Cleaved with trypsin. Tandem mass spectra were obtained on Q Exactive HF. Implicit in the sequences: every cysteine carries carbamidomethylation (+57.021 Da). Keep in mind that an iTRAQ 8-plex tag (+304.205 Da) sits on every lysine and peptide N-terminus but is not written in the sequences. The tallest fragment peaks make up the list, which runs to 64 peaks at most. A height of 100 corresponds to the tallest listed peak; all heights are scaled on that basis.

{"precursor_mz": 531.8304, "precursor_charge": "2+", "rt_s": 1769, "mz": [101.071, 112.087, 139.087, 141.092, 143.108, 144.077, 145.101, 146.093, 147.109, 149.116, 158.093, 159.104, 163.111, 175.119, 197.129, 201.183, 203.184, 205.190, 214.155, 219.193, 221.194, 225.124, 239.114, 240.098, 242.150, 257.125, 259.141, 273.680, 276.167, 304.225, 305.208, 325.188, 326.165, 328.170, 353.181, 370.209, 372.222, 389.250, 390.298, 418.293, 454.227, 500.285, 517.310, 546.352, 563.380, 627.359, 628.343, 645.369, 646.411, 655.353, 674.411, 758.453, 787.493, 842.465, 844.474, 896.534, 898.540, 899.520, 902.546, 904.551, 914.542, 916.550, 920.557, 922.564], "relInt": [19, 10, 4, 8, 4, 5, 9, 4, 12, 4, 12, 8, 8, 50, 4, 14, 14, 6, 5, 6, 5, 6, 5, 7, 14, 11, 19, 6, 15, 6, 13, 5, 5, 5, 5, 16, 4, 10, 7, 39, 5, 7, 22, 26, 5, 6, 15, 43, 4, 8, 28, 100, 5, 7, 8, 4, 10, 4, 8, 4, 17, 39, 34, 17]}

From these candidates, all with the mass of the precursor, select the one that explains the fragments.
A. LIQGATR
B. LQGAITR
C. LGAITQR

B.

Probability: 95%
Explained peaks:
* 101.071 = imm Q
* 112.087 = imm R-NH3
* 158.093 = y1-NH3
* 175.119 = y1
* 242.150 = int GAI
* 257.125 = int QGA
* 259.141 = y2-NH3
* 276.167 = y2
* 370.209 = int QGAI
* 372.222 = y3-NH3
* 389.250 = y3
* 390.298 = a1
* 418.293 = b1
* 500.285 = y5-NH3
* 517.310 = y5
* 546.352 = b2
* 627.359 = y6-H2O
* 628.343 = y6-NH3
* 645.369 = y6
* 674.411 = b4
* 787.493 = b5